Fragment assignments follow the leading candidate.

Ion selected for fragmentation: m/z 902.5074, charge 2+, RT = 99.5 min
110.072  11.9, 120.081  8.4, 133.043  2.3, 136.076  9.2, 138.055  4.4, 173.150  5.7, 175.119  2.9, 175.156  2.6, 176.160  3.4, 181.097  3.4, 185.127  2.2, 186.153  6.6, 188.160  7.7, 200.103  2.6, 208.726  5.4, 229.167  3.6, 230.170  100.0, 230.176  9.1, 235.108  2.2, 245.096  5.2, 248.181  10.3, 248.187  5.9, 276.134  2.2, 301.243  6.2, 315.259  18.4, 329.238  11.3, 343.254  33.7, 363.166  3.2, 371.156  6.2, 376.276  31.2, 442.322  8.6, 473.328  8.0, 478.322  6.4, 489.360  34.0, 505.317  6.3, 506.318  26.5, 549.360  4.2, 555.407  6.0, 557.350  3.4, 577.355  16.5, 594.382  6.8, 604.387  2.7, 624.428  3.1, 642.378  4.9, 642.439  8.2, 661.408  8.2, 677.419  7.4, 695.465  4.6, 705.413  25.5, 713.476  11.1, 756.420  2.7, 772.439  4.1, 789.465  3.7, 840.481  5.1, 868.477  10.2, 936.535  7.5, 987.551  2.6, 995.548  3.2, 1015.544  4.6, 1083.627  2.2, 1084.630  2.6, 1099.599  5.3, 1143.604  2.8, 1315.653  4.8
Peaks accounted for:
imm F: 120.081
imm Y: 136.076
internal AQ: 200.103
whole tag: 230.170
internal YA: 235.108
internal FQ: 276.134
a1: 315.259
b1: 343.254
internal YAQ: 363.166
y1: 376.276
a2: 478.322
y2: 489.360
b2: 506.318
a3: 549.360
b3: 577.355
y3: 604.387
y4: 661.408
a4: 677.419
b4: 705.413
y5-NH3: 772.439
y5: 789.465
a5: 840.481
b5: 868.477
y6: 936.535
a6: 987.551
b6: 1015.544
y7: 1099.599
b7: 1143.604
b9: 1315.653
Best match: [+229.1629]-LYAQYFQGDLK[+229.1629] [confident]
Matched intensity: 66%
Cleavages seen: 10 of 10
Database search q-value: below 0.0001
Source protein: [Pyruvate dehydrogenase (acetyl-transferring)] kinase isozyme 1, mitochondrial (PDK1, Q15118)
Residues: 364-374
Residues whose order the peaks leave open: none

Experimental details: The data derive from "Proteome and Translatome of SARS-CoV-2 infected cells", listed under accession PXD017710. The sample is from Homo sapiens. Sample details: run type: fraction series; material: cells; fraction: 6. Peptides were produced with trypsin as the protease. Fragment spectra were generated by HCD and measured on Q Exactive HF.